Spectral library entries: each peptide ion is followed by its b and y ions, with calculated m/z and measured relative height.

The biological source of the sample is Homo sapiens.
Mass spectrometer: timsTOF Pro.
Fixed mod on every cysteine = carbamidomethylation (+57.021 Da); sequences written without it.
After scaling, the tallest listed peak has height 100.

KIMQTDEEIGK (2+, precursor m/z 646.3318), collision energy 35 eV
204.134:42 (y2)
317.218:37 (y3)
446.261:73 (y4)
501.285:100 (b4)
575.304:19 (y5)
602.333:52 (b5)
690.330:66 (y6)
717.360:53 (b6)
791.378:59 (y7)
846.403:14 (b7)
919.437:62 (y8)
975.445:96 (b8)
1050.477:87 (y9)
1088.529:14 (b9)
1145.551:63 (b10)
1163.561:47 (y10)

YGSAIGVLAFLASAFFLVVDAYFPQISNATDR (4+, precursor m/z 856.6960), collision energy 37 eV
492.245:93 (b5)
574.788:100 (y10++)
576.274:47 (y5)
648.335:80 (b7)
776.390:20 (y7)
904.448:41 (y8)
978.497:92 (y17++)
979.525:83 (b10)
1001.501:34 (y9)
1052.031:93 (y18++)
1148.569:80 (y10)
1166.584:53 (y21++)
1311.633:22 (y11)

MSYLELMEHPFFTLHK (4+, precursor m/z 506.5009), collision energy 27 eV
219.080:33 (b2)
284.172:100 (y2)
382.143:56 (b3)
397.256:71 (y3)
445.250:76 (y7++)
498.303:48 (y4)
513.780:39 (y8++)
578.301:27 (y9++)
624.270:12 (b5)
643.821:22 (y10++)
645.372:24 (y5)
700.363:12 (y11++)
764.884:26 (y12++)
792.440:12 (y6)
821.427:27 (y13++)
889.493:57 (y7)
1026.552:50 (y8)
1155.595:11 (y9)
1399.719:12 (y11)

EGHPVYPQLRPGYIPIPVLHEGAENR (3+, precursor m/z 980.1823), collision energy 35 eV
324.130:100 (b3)
520.251:44 (b5)
666.357:24 (y12++)
675.306:35 (y6)
683.315:44 (b6)
804.420:80 (b14++)
909.489:51 (b16++)
1007.549:46 (b18++)
1024.517:43 (y9)
1121.570:59 (y10)
1128.616:74 (y20++)
1308.208:44 (y23++)

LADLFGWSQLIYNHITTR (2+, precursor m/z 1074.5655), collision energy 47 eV
300.155:77 (b3)
377.214:71 (y3)
413.239:25 (b4)
490.298:72 (y4)
560.308:100 (b5)
617.329:31 (b6)
627.357:55 (y5)
741.400:60 (y6)
803.409:36 (b7)
904.464:40 (y7)
1017.548:47 (y8)
1018.499:82 (b9)
1130.632:13 (y9)
1131.583:32 (b10)
1244.667:23 (b11)
1258.690:16 (y10)
1345.722:14 (y11)

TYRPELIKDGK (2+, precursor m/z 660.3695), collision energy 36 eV
319.161:68 (y3)
421.219:14 (b3)
447.256:100 (y4)
560.340:78 (y5)
647.315:73 (b5)
760.399:32 (b6)
873.483:62 (b7)
899.520:85 (y8)
1001.578:76 (b8)
1116.605:31 (b9)
1173.626:54 (b10)

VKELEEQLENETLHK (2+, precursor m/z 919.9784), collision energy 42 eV
228.171:40 (b2)
284.172:100 (y2)
357.213:100 (b3)
397.256:41 (y3)
470.297:43 (b4)
498.303:62 (y4)
599.340:15 (b5)
627.346:90 (y5)
728.383:76 (b6)
741.389:43 (y6)
856.441:47 (b7)
870.432:63 (y7)
969.525:35 (b8)
983.516:51 (y8)
1098.568:65 (b9)
1111.574:60 (y9)
1240.617:38 (y10)
1482.743:47 (y12)
1555.785:15 (b13)
1611.786:16 (y13)

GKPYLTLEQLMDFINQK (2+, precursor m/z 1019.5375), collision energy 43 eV
275.171:84 (y2)
389.214:100 (y3)
446.240:64 (b4)
502.298:18 (y4)
559.324:51 (b5)
649.367:24 (y5)
660.372:29 (b6)
764.394:46 (y6)
773.456:41 (b7)
895.434:41 (y7)
902.498:8 (b8)
1008.518:9 (y8)
1030.557:8 (b9)
1143.641:8 (b10)
1265.620:20 (y10)
1389.708:50 (b12)
1479.751:20 (y12)

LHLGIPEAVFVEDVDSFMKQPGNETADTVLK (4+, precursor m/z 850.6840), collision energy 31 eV
251.150:59 (b2)
316.200:55 (b6++)
364.234:9 (b3)
416.240:47 (b8++)
421.256:59 (b4)
465.774:81 (b9++)
534.340:83 (b5)
539.308:28 (b10++)
572.796:65 (y11++)
575.340:21 (y5)
588.842:38 (b11++)
631.393:24 (b6)
646.377:37 (y6)
653.364:38 (b12++)
700.873:42 (y13++)
710.877:32 (b13++)
747.425:46 (y7)
760.411:19 (b14++)
760.435:20 (b7)
766.393:49 (y14++)
817.925:21 (b15++)
831.472:45 (b8)
839.927:22 (y15++)
861.441:27 (b16++)
876.467:26 (y8)
883.443:29 (y16++)
930.541:53 (b9)
940.957:100 (y17++)
990.491:18 (y18++)
990.510:41 (y9)
1048.004:35 (y19++)
1064.543:19 (b19++)
1077.609:9 (b10)
1112.526:29 (y20++)
1128.572:51 (b20++)
1144.584:42 (y11)
1176.678:9 (b11)
1235.594:31 (y22++)